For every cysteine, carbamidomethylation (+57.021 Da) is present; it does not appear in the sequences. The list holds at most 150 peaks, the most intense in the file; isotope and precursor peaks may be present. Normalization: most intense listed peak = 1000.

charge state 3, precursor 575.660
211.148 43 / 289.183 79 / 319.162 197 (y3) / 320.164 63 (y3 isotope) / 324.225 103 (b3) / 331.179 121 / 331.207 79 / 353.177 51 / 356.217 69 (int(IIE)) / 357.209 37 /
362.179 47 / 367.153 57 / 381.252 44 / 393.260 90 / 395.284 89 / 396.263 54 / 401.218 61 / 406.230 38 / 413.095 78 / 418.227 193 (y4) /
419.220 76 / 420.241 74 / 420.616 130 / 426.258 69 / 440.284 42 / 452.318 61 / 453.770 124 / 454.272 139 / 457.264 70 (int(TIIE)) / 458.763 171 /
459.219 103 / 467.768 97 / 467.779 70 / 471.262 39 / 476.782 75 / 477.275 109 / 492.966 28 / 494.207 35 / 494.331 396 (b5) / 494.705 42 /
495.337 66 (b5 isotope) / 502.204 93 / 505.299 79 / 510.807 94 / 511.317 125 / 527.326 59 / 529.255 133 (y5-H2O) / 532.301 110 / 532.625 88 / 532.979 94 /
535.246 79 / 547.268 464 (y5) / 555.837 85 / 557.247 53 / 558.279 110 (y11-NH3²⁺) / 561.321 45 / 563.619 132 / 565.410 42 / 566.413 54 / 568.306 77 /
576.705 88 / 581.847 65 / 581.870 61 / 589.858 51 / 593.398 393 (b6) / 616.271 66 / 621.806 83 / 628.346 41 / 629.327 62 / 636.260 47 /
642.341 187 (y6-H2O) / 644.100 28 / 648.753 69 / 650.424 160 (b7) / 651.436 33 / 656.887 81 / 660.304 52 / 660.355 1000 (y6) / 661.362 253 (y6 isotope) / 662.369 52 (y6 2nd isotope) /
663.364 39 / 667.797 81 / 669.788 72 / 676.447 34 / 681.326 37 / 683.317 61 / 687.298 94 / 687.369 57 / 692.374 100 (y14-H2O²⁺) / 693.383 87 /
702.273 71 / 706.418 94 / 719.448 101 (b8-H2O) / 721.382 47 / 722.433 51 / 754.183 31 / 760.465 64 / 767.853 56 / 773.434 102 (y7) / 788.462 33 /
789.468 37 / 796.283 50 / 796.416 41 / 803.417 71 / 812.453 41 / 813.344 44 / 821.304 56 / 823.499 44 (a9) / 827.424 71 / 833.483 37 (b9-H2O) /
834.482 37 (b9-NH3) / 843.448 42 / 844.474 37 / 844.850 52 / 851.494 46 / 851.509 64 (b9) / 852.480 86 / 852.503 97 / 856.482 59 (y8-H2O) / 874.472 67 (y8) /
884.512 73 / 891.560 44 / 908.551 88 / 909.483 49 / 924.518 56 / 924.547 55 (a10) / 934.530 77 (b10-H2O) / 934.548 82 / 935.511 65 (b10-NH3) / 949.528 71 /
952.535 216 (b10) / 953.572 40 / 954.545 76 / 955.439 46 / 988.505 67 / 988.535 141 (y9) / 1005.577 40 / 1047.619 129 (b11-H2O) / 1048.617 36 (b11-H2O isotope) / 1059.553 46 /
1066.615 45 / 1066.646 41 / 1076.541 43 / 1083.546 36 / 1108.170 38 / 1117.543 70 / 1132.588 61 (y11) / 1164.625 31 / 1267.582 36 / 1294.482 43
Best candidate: LPLAVVGSNTIIEVN[Deamidated]GK
Confidence: 0.95
Modifications: deamidation on N15 | Molecular formula: C77H133N19O25 | Taxon: Homo sapiens | Neutral mass: 1723.958 Da | Residues the ladder does not order: L1-L3, A4-V5, N15-K17

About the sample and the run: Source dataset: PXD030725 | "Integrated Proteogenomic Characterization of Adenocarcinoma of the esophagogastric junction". Sample from Homo sapiens. Sample conditions: material: esophagogastric junction tissue. Proteolysis: trypsin. Acquired on autoflex.